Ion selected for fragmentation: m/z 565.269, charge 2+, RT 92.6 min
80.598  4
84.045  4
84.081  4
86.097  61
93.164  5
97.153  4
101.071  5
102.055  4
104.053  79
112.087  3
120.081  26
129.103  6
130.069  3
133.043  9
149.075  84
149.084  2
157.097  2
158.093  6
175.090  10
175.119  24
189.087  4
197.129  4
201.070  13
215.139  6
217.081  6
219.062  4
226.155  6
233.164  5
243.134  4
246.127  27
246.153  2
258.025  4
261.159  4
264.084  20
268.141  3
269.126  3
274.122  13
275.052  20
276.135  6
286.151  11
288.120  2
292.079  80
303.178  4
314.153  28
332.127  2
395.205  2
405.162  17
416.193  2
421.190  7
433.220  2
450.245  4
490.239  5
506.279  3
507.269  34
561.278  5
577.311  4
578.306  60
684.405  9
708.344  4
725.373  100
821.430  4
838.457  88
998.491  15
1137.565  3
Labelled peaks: 175.119 is y1; 303.178 is y2; 450.245 is y3; 507.269 is y4; 578.306 is y5; 725.373 is y6; 838.457 is y7; 998.491 is y8; 292.079 is b2; 405.162 is b3; 158.093 is y1-NH3; 286.151 is y2-NH3; 433.220 is y3-NH3; 490.239 is y4-NH3; 561.278 is y5-NH3; 708.344 is y6-NH3; 821.430 is y7-NH3; 264.084 is a2; 233.164 is internal-LF-CO; 246.127 is internal-C[+57.0215]L-CO; 261.159 is internal-LF; 274.122 is internal-C[+57.0215]L; 276.135 is internal-FQ; 421.190 is internal-C[+57.0215]LF; 84.045 is Q-NH3 immonium; 86.097 is L/I immonium; 101.071 is Q immonium; 104.053 is M immonium; 112.087 is R-NH3 immonium; 120.081 is F immonium; 133.043 is C(cam) immonium
Proposed sequence: MC[+57.0215]LFAGFQR (high, 99%)
Modified residues: carbamidomethylation on C2
Protein: Heterogeneous nuclear ribonucleoprotein U (Hnrnpu, Q8VEK3)
Species: Mus musculus
Observed mass: 1128.523 Da

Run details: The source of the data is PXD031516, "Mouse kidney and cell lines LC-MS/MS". This sample is of Mus musculus origin. Sample conditions: genotype: wild type. Digestion was done with trypsin. These are HCD spectra.